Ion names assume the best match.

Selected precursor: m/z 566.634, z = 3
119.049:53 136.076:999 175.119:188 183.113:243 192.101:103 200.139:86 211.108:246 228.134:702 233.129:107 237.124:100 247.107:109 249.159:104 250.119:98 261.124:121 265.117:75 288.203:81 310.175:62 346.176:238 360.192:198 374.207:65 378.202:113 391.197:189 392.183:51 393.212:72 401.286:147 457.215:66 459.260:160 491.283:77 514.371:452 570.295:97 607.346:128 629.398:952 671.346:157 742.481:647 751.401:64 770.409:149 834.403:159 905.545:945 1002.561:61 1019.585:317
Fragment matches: 310.175 is y2, 457.215 is y3, 570.295 is y4, 671.346 is y5, 834.403 is y6, 265.117 is b2, 378.202 is b3, 491.283 is b4, 751.401 is b6, 393.212 is y3-CH4SO, 607.346 is y5-CH4SO, 770.409 is y6-CH4SO, 247.107 is b2-H2O, 360.192 is b3-H2O, 237.124 is a2, 374.207 is int(LPY), 136.076 is immonium Y
Call: YTLLPYLYTLM[Oxidation]YK
Estimated probability: 0.99
Alternatives: -
Modifications: oxidation on M11
Calculated monoisotopic mass: 1696.8786 Da
Share of listed intensity explained: 30%
Cleavages seen: 9 of 12
Order taken from the database: Y1-T2, P5-Y6, Y12-K13
Likely interfering peptide: LNYLDILLR (2+, m/z 566.84): 175.119 is y1, 228.134 is b2, 288.203 is y2, 391.197 is b3, 401.286 is y3, 514.371 is y4, 629.398 is y5, 742.481 is y6, 905.545 is y7, 1019.585 is y8

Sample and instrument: The analysed material came from Mus musculus. Conditions of this sample: genotype: wild type; material: intestine; extract: integral membrane fraction (carbonate-extracted); time: adult. For digestion, trypsin was used.